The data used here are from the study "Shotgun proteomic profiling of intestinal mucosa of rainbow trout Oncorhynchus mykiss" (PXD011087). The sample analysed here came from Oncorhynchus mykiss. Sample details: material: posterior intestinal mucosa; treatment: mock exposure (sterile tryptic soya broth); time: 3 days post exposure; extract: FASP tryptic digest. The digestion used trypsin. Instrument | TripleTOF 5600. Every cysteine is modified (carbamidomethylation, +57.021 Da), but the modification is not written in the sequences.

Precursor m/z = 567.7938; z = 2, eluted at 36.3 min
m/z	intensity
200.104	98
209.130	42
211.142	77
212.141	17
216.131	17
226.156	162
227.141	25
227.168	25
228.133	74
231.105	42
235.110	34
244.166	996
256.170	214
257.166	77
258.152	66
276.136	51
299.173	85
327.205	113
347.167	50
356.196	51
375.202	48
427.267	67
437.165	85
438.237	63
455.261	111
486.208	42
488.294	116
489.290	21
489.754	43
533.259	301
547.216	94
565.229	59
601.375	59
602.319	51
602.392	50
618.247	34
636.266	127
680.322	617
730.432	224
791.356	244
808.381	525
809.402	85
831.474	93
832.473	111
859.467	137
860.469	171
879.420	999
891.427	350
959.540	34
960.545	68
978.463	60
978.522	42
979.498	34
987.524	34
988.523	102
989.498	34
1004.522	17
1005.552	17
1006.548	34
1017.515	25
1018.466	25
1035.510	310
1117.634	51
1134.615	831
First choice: VGVAQFSSDPK (very high, 99%)
Modifications: none
Intensity explained: 64%
Bonds covered: 7 of 10
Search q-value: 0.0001
Measured neutral mass: 1133.573 Da
Marked peaks:
200.104	98	int. AQ
209.130	42	?
211.142	77	?
212.141	17	?
216.131	17	?
226.156	162	y2-H2O
227.141	25	y2-NH3
227.168	25	?
228.133	74	int. GVA
231.105	42	?
235.110	34	int. FS
244.166	996	y2
256.170	214	b3
257.166	77	?
258.152	66	?
276.136	51	int. QF
299.173	85	int. VAQ
327.205	113	b4
347.167	50	?
356.196	51	int. GVAQ
375.202	48	?
427.267	67	a5
437.165	85	int. FSSD
438.237	63	b5-NH3
455.261	111	b5
486.208	42	?
488.294	116	?
489.290	21	?
489.754	43	y9^2
533.259	301	y5
547.216	94	?
565.229	59	?
601.375	59	?
602.319	51	b6
602.392	50	?
618.247	34	?
636.266	127	?
680.322	617	y6
730.432	224	?
791.356	244	y7-NH3
808.381	525	y7
809.402	85	?
831.474	93	?
832.473	111	?
859.467	137	?
860.469	171	?
879.420	999	y8
891.427	350	b9
959.540	34	?
960.545	68	?
978.463	60	?
978.522	42	?
979.498	34	?
987.524	34	?
988.523	102	?
989.498	34	?
1004.522	17	?
1005.552	17	?
1006.548	34	?
1017.515	25	y10-H2O
1018.466	25	y10-NH3
1035.510	310	y10
1117.634	51	?
1134.615	831	?